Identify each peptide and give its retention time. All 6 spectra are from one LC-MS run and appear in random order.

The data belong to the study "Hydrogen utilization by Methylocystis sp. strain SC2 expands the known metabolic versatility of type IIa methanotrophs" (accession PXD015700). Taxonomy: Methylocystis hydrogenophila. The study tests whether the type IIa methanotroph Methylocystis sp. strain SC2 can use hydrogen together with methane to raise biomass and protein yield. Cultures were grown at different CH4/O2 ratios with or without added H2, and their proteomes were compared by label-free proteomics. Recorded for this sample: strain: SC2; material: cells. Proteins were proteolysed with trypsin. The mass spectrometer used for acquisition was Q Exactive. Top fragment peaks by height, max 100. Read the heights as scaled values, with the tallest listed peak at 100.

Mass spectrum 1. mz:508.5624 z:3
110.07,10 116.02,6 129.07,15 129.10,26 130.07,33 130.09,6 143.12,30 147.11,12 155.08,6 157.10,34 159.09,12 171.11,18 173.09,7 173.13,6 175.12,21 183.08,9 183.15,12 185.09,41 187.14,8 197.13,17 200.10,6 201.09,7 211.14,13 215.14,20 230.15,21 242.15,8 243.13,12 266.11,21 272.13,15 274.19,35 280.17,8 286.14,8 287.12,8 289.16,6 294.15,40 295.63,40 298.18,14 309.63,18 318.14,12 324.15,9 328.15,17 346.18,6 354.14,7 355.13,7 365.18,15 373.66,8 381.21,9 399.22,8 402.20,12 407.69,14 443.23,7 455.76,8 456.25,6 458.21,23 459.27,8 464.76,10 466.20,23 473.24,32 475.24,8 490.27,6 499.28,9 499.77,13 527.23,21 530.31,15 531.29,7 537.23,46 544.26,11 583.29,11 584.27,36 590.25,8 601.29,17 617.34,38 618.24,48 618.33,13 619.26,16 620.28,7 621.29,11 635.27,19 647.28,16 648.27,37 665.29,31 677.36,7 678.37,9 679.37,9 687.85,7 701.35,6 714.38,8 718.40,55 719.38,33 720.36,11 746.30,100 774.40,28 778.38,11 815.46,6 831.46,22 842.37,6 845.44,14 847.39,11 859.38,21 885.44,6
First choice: RDWC[Carbamidomethyl]QIQAGDM[Oxidation]K
Chance of being right: 99%
Could also be: n/a
Peaks accounted for: 147.11: y1 | 294.15: y2 | 466.20: y4 | 537.23: y5 | 665.29: y6 | 778.38: y7 | 272.13: b2 | 458.21: b3 | 618.24: b4 | 309.63: b4++ | 746.30: b5 | 373.66: b5++ | 859.38: b6 | 129.10: y1-H2O | 130.09: y1-NH3 | 230.15: y2-CH4SO | 402.20: y4-CH4SO | 473.24: y5-CH4SO | 601.29: y6-CH4SO | 647.28: y6-H2O | 648.27: y6-NH3 | 324.15: y6-H2O++ | 714.38: y7-CH4SO | 590.25: a4 | 159.09: imm(W)
Retention time: 32.2 min

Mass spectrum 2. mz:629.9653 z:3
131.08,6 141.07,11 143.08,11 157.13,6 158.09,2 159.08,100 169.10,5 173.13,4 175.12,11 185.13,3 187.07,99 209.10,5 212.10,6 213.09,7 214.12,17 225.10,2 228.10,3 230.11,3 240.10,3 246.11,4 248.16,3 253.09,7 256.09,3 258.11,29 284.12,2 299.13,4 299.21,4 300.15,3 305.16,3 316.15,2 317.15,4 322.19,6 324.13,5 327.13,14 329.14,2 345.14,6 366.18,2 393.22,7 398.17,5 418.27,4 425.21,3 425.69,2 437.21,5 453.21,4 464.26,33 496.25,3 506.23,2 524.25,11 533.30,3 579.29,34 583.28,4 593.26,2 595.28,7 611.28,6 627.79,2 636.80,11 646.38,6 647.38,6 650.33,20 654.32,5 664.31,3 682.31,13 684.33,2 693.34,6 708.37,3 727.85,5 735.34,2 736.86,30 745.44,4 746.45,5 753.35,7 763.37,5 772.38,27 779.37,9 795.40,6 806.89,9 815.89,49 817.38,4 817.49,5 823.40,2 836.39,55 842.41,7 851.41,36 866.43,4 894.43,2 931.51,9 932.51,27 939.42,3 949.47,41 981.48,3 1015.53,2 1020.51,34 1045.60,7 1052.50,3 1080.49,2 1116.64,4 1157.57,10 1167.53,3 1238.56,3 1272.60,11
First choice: DAASASIDHALGEADAAFR
Chance of being right: 99%
Could also be: n/a
Peaks accounted for: 175.12: y1 | 322.19: y2 | 393.22: y3 | 464.26: y4 | 579.29: y5 | 650.33: y6 | 779.37: y7 | 836.39: y8 | 949.47: y9 | 1020.51: y10 | 1157.57: y11 | 1272.60: y12 | 636.80: y12++ | 693.34: y13++ | 736.86: y14++ | 772.38: y15++ | 815.89: y16++ | 851.41: y17++ | 187.07: b2 | 258.11: b3 | 345.14: b4 | 939.42: b10 | 1052.50: b11 | 1238.56: b13 | 158.09: y1-NH3 | 305.16: y2-NH3 | 627.79: y12-H2O++ | 684.33: y13-H2O++ | 727.85: y14-H2O++ | 763.37: y15-H2O++ | 806.89: y16-H2O++ | 842.41: y17-H2O++ | 240.10: b3-H2O | 327.13: b4-H2O | 398.17: b5-H2O | 425.69: b9-H2O++ | 159.08: a2 | 230.11: a3 | 317.15: a4 | 143.08: internal AA | 157.13: internal AL-CO | 185.13: internal AL | 209.10: internal HA | 225.10: internal DH-CO | 228.10: internal SAS-H2O | 246.11: internal SAS | 253.09: internal DH | 300.15: internal LGE | 316.15: internal SID | 324.13: internal DHA | 329.14: internal ADAA | 366.18: internal IDH | 437.21: internal IDHA | 453.21: internal SIDH
Retention time: 82.3 min

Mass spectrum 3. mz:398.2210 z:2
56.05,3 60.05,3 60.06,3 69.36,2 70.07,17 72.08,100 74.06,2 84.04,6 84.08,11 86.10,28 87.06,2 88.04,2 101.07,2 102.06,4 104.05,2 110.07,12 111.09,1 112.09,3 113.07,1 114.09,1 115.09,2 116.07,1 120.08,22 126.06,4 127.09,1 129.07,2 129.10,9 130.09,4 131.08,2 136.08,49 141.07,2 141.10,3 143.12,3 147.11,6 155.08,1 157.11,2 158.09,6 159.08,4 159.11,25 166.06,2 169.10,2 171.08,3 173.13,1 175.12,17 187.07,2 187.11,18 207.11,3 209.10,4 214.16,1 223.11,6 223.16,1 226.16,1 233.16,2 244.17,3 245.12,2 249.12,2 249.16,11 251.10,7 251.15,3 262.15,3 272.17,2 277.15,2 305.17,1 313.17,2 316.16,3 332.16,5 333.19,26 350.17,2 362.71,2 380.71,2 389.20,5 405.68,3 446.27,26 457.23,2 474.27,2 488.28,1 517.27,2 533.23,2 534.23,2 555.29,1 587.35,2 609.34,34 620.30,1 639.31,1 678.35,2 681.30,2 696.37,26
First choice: VSYIASR
Chance of being right: 99%
Could also be: n/a
Peaks accounted for: 175.12: y1 | 262.15: y2 | 333.19: y3 | 446.27: y4 | 609.34: y5 | 305.17: y5++ | 696.37: y6 | 187.11: b2 | 350.17: b3 | 157.11: y1-H2O | 158.09: y1-NH3 | 245.12: y2-NH3 | 316.16: y3-NH3 | 678.35: y6-H2O | 169.10: b2-H2O | 332.16: b3-H2O | 159.11: a2 | 131.08: internal AS-CO | 141.07: internal AS-H2O | 159.08: internal AS | 223.11: internal SY-CO | 249.16: internal YI-CO | 251.10: internal SY | 277.15: internal YI | 60.05: imm(S) | 72.08: imm(V) | 86.10: imm(L/I) | 112.09: imm(R-NH3) | 136.08: imm(Y)
Retention time: 25.1 min

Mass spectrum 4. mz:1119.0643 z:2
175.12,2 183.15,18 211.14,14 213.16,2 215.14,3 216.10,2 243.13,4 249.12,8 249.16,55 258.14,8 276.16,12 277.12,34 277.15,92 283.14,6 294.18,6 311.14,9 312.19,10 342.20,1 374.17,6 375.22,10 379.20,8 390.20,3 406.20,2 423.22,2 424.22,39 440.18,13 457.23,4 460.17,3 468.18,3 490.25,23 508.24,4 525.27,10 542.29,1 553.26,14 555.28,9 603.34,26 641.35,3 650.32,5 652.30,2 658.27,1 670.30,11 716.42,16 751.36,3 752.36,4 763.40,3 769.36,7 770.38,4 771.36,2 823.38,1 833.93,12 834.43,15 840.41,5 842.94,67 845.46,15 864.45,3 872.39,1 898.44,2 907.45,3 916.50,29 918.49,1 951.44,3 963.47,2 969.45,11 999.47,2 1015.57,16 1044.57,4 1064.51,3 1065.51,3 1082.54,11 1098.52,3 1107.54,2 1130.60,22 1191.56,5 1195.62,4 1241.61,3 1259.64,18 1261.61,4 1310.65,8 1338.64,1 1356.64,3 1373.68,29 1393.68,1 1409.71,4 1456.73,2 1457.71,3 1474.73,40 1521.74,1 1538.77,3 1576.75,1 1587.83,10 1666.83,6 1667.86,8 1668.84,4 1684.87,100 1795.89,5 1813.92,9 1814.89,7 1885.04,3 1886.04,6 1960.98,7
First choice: LYFEPLTNEDVAEILDVEK
Chance of being right: 99%
Could also be: n/a
Peaks accounted for: 276.16: y2 | 375.22: y3 | 490.25: y4 | 603.34: y5 | 716.42: y6 | 845.46: y7 | 916.50: y8 | 1015.57: y9 | 1130.60: y10 | 1259.64: y11 | 1373.68: y12 | 1474.73: y13 | 1587.83: y14 | 1684.87: y15 | 842.94: y15++ | 1813.92: y16 | 907.45: y16++ | 1960.98: y17 | 277.15: b2 | 424.22: b3 | 553.26: b4 | 650.32: b5 | 763.40: b6 | 864.45: b7 | 1107.54: b9 | 258.14: y2-H2O | 1356.64: y12-NH3 | 1456.73: y13-H2O | 1457.71: y13-NH3 | 833.93: y15-H2O++ | 834.43: y15-NH3++ | 1795.89: y16-H2O | 249.16: a2 | 525.27: a4 | 183.15: internal PL-CO | 211.14: internal PL | 215.14: internal LT | 216.10: internal TN | 243.13: internal EI | 249.12: internal FE-CO | 277.12: internal FE | 283.14: internal YF-CO | 294.18: internal PLT-H2O | 311.14: internal YF | 312.19: internal PLT | 342.20: internal ILD | 374.17: internal FEP | 440.18: internal YFE | 457.23: internal LDVE | 460.17: internal TNED | 555.28: internal PLTNE | 670.30: internal PLTNED
Retention time: 114.9 min

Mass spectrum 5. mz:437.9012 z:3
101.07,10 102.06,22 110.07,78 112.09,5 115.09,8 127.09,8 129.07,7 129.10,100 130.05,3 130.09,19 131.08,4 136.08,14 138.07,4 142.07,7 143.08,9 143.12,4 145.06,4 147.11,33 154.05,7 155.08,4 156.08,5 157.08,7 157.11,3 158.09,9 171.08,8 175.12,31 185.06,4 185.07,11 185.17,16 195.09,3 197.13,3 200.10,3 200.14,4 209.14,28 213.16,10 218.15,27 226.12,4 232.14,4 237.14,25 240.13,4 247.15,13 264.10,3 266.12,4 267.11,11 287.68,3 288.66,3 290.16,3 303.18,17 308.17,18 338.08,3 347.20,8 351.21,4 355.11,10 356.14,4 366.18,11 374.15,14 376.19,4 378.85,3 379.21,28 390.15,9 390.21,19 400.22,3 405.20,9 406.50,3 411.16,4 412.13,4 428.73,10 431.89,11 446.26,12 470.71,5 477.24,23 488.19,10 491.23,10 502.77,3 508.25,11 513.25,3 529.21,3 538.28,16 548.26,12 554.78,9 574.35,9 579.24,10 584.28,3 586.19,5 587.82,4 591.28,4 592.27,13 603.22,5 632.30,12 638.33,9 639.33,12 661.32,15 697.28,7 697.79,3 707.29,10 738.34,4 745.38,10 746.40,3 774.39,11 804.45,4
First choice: HVAAETEKVEAK
Chance of being right: 99%
Could also be: n/a
Peaks accounted for: 147.11: y1 | 218.15: y2 | 347.20: y3 | 446.26: y4 | 574.35: y5 | 287.68: y5++ | 804.45: y7 | 502.77: y9++ | 538.28: y10++ | 587.82: y11++ | 237.14: b2 | 308.17: b3 | 379.21: b4 | 508.25: b5 | 738.34: b7 | 129.10: y1-H2O | 130.09: y1-NH3 | 200.14: y2-H2O | 290.16: b3-H2O | 591.28: b6-H2O | 209.14: a2 | 351.21: a4 | 431.89: prec-H2O+++ | 102.06: imm(E) | 110.07: imm(H)
Retention time: 11.5 min

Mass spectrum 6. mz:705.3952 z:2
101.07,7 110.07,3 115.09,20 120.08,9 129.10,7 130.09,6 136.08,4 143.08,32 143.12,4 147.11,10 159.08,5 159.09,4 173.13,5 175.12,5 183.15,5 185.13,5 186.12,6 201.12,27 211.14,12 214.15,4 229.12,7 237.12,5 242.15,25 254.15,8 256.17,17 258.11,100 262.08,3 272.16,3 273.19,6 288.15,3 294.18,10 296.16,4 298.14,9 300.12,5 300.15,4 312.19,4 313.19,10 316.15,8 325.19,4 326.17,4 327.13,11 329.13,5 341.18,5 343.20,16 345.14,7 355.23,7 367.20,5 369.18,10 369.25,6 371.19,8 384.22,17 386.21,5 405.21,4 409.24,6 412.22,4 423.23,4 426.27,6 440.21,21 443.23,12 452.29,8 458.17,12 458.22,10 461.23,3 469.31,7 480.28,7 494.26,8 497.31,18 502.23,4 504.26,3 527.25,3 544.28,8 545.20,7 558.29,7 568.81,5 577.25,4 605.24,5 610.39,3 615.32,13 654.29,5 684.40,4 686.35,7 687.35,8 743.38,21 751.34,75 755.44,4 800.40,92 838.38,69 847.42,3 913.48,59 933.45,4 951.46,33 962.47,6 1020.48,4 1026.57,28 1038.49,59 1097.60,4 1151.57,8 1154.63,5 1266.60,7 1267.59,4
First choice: AALQLLGGAATGPGGR
Chance of being right: 99%
Could also be: n/a
Peaks accounted for: 175.12: y1 | 386.21: y4 | 443.23: y5 | 544.28: y6 | 615.32: y7 | 686.35: y8 | 743.38: y9 | 800.40: y10 | 913.48: y11 | 1026.57: y12 | 1154.63: y13 | 143.08: b2 | 256.17: b3 | 384.22: b4 | 497.31: b5 | 610.39: b6 | 568.81: y13-H2O++ | 367.20: b4-NH3 | 480.28: b5-NH3 | 115.09: a2 | 469.31: a5 | 313.19: internal ALQ | 355.23: internal LQL | 426.27: internal ALQL | 101.07: imm(Q)
Retention time: 65.5 min